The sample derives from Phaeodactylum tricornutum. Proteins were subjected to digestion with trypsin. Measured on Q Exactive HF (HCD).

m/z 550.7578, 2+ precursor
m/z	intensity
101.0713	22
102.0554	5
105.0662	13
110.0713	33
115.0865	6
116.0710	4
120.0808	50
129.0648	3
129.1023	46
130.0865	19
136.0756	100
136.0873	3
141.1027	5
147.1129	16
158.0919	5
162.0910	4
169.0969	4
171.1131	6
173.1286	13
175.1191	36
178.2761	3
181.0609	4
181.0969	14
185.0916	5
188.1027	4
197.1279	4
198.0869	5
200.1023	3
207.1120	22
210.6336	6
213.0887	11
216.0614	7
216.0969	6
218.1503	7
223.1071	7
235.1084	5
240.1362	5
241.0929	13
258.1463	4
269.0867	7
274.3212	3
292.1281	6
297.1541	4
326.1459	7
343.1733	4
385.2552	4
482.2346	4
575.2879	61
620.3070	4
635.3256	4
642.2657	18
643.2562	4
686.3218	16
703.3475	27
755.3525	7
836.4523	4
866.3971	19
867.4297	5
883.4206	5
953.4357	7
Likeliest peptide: FSYQGGTQGR, 0.98
Mods: none
Elemental formula: C47H69N15O16
Calculated mass: 1099.5047 Da
Error: -3.3 ppm
Backbone bonds with an ion: 5 of 9
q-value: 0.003
Marked peaks:
mz,ion
101.0713,immonium Q
120.0808,immonium F
136.0756,immonium Y
158.0919,y1-NH3+
175.1191,y1+
198.0869,internal GGT-H2O
207.1120,a2+
216.0969,internal GGT
235.1084,b2+
292.1281,internal YQ
343.1733,y3-NH3+
575.2879,y6+
686.3218,y7-NH3+
703.3475,y7+
866.3971,y8+
953.4357,y9+